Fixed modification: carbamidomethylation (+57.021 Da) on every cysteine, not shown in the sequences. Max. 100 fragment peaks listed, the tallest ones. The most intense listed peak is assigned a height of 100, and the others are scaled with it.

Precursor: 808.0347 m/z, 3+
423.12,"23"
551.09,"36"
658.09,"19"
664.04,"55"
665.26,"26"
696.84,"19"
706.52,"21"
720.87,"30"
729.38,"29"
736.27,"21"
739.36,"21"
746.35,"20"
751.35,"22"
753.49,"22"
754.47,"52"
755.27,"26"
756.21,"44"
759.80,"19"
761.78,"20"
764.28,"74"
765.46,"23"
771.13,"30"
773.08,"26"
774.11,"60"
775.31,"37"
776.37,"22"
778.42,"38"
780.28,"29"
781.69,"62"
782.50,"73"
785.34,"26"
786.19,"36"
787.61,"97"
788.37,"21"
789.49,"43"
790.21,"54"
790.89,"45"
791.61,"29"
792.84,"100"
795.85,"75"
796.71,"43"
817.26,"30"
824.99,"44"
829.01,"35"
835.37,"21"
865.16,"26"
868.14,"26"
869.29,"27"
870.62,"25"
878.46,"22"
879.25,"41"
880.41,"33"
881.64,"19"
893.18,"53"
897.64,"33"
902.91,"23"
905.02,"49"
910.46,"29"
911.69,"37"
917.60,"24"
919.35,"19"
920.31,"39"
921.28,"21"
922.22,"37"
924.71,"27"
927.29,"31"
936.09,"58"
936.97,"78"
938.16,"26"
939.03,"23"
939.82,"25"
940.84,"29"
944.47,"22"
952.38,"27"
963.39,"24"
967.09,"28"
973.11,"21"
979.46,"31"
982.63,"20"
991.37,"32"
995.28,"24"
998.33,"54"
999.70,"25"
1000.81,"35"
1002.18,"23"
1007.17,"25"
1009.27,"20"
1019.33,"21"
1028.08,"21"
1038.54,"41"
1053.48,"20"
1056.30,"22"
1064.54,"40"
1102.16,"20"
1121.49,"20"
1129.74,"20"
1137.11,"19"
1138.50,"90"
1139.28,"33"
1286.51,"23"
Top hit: AGAEGSSN[+0.9840]VFSMFDQTQIQEFK
ID confidence: doubtful, 35%
Measured neutral mass: 2421.082 Da
Ion assignments: b21^2+ 1138.50; b9 774.11; b18^2+ 936.09; y5 664.04; y7 893.18; y13^2+ 824.99; b9 isotope 775.31; y4 551.09; b19^2+ 1000.81; b13 1286.51; y3 423.12; y12^2+ 751.35

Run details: Cleavage enzyme: trypsin. MS/MS fragmentation: CID. Fragments were measured at unit resolution, so match them within 0.5 m/z.